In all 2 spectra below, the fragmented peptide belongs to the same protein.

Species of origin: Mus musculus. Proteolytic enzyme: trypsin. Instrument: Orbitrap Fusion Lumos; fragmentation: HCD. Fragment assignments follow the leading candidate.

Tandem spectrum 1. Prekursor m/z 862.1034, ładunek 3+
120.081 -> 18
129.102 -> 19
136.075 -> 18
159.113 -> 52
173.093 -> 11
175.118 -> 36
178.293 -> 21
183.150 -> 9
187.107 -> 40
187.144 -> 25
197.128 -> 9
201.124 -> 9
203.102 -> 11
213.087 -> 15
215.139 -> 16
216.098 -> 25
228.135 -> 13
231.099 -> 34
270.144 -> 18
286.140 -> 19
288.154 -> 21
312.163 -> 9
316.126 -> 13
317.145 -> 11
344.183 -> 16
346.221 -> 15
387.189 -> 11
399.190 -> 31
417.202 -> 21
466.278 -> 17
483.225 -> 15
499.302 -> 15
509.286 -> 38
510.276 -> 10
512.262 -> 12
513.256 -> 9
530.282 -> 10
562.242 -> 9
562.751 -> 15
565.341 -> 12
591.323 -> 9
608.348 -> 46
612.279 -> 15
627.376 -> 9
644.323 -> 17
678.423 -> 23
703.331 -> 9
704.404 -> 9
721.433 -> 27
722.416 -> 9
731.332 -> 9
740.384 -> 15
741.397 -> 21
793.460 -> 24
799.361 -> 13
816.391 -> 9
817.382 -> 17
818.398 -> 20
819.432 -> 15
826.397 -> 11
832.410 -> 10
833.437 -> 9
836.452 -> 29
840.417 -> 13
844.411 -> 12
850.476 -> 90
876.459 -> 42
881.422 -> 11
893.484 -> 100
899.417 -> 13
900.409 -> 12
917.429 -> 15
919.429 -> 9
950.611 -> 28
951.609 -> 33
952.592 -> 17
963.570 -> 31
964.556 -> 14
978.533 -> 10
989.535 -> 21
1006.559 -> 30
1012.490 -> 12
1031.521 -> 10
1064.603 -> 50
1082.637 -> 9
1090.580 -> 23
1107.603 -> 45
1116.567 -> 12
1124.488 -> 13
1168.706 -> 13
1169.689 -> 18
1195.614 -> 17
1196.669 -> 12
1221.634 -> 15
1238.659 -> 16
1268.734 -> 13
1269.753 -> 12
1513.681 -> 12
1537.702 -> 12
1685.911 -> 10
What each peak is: 136.075 = imm Y, 159.113 = a2, 175.118 = y1, 187.107 = b2, 187.144 = int TI-28, 197.128 = int TI-18, 201.124 = int VT, 203.102 = int TE-28, 213.087 = int TE-18, 215.139 = int TI, 216.098 = int TN, 228.135 = int LN, 231.099 = int TE, 270.144 = b3-18, 286.140 = int LGD, 288.154 = b3, 317.145 = int TNT, 344.183 = int TEL, 346.221 = y2, 387.189 = int GDTI, 399.190 = b4-18, 417.202 = b4, 509.286 = y3, 512.262 = b5-18, 530.282 = b5, 591.323 = y4-17, 608.348 = y4, 644.323 = b6, 704.404 = y5-17, 721.433 = y5, 799.361 = b8-17, 819.432 = y6-17, 836.452 = y6, 876.459 = y7-17, 893.484 = y7, 899.417 = b9-18, 900.409 = b9-17, 917.429 = b9, 989.535 = y8-17, 1006.559 = y8, 1012.490 = b10-18, 1090.580 = y9-17, 1107.603 = y9, 1221.634 = y10-17, 1238.659 = y10
Top hit: SVTELNGDTITNTMTLGDIVYK[+43.0058]R (confidence 0.90)

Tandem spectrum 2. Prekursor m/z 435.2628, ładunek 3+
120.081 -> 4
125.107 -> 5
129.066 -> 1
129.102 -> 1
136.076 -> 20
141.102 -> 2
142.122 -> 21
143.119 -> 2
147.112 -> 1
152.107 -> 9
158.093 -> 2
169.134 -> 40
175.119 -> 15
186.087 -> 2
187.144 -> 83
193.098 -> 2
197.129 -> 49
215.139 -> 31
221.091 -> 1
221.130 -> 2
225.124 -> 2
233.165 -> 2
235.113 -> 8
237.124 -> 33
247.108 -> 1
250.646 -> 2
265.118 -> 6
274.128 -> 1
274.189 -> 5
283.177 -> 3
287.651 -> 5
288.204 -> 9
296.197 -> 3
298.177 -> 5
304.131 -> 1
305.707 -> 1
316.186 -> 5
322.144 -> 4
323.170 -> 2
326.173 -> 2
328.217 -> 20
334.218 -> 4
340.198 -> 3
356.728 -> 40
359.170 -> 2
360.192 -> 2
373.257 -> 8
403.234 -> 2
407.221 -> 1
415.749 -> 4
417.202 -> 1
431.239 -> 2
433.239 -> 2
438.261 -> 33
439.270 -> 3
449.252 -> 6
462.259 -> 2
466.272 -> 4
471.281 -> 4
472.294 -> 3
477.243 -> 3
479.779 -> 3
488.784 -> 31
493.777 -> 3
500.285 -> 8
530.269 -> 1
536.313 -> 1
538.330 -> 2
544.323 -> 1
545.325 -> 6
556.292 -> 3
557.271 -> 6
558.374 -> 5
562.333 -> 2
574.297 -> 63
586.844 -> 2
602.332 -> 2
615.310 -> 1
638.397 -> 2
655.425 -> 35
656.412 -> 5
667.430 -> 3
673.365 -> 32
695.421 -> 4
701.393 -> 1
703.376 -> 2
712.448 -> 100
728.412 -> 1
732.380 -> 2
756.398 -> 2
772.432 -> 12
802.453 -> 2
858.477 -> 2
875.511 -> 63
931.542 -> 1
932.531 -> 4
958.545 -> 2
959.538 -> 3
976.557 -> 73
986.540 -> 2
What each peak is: 136.076 = imm Y, 158.093 = y1-17, 175.119 = y1, 187.144 = a2, 193.098 = int YG-28, 197.129 = b2-18, 215.139 = b2, 221.091 = int YG, 237.124 = int TY-28, 247.108 = int TY-18, 265.118 = int TY, 274.189 = y2, 283.177 = int PK[+57.0215], 298.177 = int TIT-18, 316.186 = int TIT, 340.198 = int GPK[+57.0215], 356.728 = y6^2, 373.257 = y3, 438.261 = y7^2, 439.270 = int GPK[+57.0215]V, 466.272 = b8^2, 479.779 = y8-18^2, 488.784 = y8^2, 536.313 = y9-18^2, 545.325 = y9^2, 558.374 = y4, 586.844 = y10-18^2, 638.397 = y5-17, 655.425 = y5, 695.421 = y6-17, 712.448 = y6, 858.477 = y7-17, 875.511 = y7, 958.545 = y8-18, 959.538 = y8-17, 976.557 = y8
Top hit: LTITYGPK[+57.0215]VVR (confidence 0.90)

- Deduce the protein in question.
  Fatty acid-binding protein, liver (Fabp1, P12710).

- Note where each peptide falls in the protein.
  LTITYGPKVVR (50-60), SVTELNGDTITNTMTLGDIVYKR (100-122).

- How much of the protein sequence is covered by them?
  Covered: 34 of 127 residues = 27%.